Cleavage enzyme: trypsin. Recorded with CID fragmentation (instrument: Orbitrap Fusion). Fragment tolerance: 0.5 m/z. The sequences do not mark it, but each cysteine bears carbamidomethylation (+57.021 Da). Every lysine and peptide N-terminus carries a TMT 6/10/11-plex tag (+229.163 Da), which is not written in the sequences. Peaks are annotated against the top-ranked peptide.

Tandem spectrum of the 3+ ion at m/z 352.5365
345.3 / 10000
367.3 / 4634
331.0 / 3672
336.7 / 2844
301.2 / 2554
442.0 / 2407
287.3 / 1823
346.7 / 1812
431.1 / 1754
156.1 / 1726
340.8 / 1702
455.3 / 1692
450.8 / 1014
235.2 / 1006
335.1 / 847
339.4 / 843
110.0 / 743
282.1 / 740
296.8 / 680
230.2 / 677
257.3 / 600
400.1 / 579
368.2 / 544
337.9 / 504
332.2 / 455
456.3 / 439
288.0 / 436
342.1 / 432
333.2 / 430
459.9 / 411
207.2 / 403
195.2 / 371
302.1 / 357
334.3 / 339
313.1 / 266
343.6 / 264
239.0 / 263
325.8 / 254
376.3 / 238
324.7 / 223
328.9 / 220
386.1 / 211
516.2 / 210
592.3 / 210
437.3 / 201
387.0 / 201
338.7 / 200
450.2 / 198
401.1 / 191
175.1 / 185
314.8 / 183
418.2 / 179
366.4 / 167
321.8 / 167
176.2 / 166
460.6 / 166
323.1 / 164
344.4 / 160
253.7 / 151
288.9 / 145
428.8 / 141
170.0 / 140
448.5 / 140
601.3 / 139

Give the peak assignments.
110.0: imm H
156.1: y1
257.3: y2
296.8: y5++
301.2: b3++ or b6+++
339.4: a1
345.3: y6++
346.7: parent-H2O+++
367.3: b1
368.2: b1 iso1
442.0: b6-H2O++
450.8: b6++
455.3: y4
456.3: y4 iso1
592.3: y5

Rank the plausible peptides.
HPHVVTH
Estimated confidence: high, 95%

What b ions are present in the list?
b1 and b6.